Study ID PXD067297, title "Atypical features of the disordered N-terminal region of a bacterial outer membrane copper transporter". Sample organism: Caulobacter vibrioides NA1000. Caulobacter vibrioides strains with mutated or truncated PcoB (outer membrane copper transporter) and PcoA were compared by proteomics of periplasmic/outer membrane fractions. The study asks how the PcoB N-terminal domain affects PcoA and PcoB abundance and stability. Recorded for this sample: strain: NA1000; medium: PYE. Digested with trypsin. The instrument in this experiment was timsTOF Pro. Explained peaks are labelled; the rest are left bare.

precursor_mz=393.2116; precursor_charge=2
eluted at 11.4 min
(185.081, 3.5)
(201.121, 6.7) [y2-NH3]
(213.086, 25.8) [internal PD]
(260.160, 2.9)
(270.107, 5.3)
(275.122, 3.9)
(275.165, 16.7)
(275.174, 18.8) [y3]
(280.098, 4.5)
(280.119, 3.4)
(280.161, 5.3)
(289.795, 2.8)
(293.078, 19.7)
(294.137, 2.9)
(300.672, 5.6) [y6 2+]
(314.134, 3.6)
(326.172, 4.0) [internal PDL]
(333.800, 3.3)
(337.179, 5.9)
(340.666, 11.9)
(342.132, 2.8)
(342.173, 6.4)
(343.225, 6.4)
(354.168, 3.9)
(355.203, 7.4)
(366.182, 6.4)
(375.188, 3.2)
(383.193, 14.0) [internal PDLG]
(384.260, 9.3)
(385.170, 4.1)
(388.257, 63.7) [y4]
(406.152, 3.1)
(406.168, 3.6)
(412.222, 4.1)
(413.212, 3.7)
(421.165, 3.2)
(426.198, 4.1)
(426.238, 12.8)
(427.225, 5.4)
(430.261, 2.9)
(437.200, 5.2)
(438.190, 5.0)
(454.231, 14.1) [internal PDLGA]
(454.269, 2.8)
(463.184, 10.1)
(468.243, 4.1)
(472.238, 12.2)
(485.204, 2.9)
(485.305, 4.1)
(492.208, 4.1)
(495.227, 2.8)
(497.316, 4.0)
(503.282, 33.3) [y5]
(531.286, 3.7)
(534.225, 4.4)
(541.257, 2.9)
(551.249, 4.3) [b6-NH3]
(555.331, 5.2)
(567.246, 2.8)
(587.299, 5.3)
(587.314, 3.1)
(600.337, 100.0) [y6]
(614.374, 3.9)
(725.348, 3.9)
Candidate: ANPDLGAK (95%)
PTMs: none
Chemical formula: C33H56N10O12
Monoisotopic mass: 784.4079 Da
Precursor mass error: +0.9 ppm
Bonds covered: 4 of 7
Order not fixed by the main ion series: A1-N2, G6-K8